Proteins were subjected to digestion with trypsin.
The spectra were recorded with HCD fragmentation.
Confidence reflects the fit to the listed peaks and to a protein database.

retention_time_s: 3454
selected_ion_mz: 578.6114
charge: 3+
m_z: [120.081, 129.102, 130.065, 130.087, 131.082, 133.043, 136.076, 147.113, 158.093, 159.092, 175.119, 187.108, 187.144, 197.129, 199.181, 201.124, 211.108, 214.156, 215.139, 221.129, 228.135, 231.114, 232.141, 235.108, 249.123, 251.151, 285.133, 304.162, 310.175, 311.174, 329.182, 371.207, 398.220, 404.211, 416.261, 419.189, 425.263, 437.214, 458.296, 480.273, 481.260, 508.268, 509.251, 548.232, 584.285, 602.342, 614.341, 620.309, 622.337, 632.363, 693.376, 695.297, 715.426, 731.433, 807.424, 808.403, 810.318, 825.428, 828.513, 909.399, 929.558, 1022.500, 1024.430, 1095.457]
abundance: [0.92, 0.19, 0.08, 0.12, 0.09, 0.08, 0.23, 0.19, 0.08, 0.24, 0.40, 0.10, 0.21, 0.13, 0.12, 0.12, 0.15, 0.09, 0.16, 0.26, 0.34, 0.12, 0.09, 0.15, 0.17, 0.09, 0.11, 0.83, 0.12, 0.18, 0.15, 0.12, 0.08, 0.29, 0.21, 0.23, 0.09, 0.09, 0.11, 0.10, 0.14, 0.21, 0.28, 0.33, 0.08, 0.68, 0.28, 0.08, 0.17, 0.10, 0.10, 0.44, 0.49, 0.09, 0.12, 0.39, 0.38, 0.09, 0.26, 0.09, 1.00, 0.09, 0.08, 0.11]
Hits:
#1 QLFHLADVDFEDER	99%
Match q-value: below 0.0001
Fragment ions:
* 120.081 = imm(F)
* 158.093 = y1-NH3
* 175.119 = y1
* 214.156 = a2
* 251.151 = internal HL
* 285.133 = internal FH
* 304.162 = y2
* 311.174 = b5-H2O^2
* 371.207 = b3-H2O
* 398.220 = internal LFH
* 404.211 = b7-H2O^2
* 419.189 = y3
* 437.214 = internal HLAD
* 508.268 = b4-H2O
* 509.251 = b4-NH3
* 548.232 = y4
* 622.337 = b5-NH3
* 693.376 = b6-NH3
* 695.297 = y5
* 807.424 = b7-H2O
* 808.403 = b7-NH3
* 810.318 = y6
* 825.428 = b7
* 909.399 = y7
* 1022.500 = b9-NH3
* 1024.430 = y8
* 1095.457 = y9
Probably mixed in: VQTLIWAIGR/2 at m/z 578.85, with b2 228.135, y2 232.141, b3 329.182, y4 416.261, y5 602.342, y6 715.426, y7 828.513, y8 929.558